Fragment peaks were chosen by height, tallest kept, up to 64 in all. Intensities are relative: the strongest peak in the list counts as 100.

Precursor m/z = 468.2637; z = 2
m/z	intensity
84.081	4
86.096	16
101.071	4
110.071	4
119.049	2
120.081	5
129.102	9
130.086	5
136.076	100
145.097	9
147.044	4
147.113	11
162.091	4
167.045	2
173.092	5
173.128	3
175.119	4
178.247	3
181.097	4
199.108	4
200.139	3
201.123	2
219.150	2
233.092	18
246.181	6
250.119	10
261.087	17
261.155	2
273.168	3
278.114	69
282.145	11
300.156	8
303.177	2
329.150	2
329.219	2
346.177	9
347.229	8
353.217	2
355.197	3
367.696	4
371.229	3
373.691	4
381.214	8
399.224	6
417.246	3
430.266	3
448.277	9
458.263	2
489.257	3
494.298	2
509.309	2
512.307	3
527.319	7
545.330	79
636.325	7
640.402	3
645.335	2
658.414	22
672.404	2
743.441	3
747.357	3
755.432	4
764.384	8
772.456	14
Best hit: YNIPTTVK
ID confidence: 0.99
Calculated mass: 934.5124 Da | Explained intensity: 75% | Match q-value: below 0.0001 | Measured neutral mass: 934.513 Da
Peak identities: 147.113 -> y1+, 246.181 -> y2+, 347.229 -> y3+, 448.277 -> y4+, 545.330 -> y5+, 273.168 -> y5++, 658.414 -> y6+, 772.456 -> y7+, 278.114 -> b2+, 129.102 -> y1-H2O+, 130.086 -> y1-NH3+, 329.219 -> y3-H2O+, 430.266 -> y4-H2O+, 527.319 -> y5-H2O+, 640.402 -> y6-H2O+, 755.432 -> y7-NH3+, 261.087 -> b2-NH3+, 250.119 -> a2+, 173.128 -> int TV-CO, 181.097 -> int PT-H2O, 199.108 -> int PT, 201.123 -> int TV, 282.145 -> int PTT-H2O, 300.156 -> int PTT, 399.224 -> int PTTV, 84.081 -> imm. K-NH3, 86.096 -> imm. L/I, 136.076 -> imm. Y

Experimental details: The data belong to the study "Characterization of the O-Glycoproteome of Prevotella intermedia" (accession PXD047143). The material is from Prevotella intermedia ATCC 25611 = DSM 20706. Sample conditions: strain: ATCC 25611. The protein sample was treated with trypsin for digestion. The instrument in this experiment was Orbitrap Fusion Lumos.